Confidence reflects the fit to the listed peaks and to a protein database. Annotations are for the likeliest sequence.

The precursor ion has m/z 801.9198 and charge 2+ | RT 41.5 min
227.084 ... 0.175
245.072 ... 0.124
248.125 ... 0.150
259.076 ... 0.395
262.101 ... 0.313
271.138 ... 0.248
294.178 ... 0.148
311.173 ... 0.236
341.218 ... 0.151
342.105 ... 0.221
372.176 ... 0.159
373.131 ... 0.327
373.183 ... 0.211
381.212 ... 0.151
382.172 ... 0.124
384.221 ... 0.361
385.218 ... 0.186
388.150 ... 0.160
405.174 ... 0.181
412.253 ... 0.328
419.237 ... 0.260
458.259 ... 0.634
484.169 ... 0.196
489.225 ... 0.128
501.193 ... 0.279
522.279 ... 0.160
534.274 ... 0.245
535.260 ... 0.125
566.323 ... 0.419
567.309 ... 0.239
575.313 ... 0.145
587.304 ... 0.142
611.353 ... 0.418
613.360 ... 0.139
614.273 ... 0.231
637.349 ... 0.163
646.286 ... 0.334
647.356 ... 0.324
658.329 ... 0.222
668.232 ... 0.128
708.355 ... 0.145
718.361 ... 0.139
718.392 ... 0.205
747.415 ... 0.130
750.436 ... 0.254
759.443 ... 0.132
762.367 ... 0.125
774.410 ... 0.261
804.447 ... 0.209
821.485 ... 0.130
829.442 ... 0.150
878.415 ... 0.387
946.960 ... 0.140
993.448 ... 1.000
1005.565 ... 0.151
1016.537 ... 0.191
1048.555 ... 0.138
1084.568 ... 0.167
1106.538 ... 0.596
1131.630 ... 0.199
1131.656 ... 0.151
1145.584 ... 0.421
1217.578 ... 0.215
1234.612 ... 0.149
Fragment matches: 248.125 y2; 271.138 b3; 384.221 b4; 458.259 y4; 587.304 y5; 611.353 b6; 774.410 b7; 829.442 y7; 1016.537 b9; 1145.584 b10
Interpretation: AQALVQYLEEPLTQ
Reliability: confident, 99%
Modified residues: none; Elemental formula: C72H115N17O24; Monoisotopic mass: 1601.8301 Da; Mass error: -3.1 ppm; Bonds covered: 7 of 13; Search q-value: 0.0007; Protein: Ragulator complex protein LAMTOR2 (Lamtor2, Q9JHS3); Residues: 108-121; Precursor neutral mass: 1601.825 Da; Order not fixed by the main ion series: A1-A3, V5-Q6, L8-E9, P11-L12, T13-Q14

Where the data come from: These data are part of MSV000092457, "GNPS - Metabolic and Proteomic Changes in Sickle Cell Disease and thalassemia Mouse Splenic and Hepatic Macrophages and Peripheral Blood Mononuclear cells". The sample material stems from Mus musculus. Recorded for this sample: material: spleen macrophages; health: beta-thalassemia; genotype: Hbbth3/+ (heterozygous beta1/beta2 globin deletion). The digestion used trypsin. The data come from timsTOF Pro 2.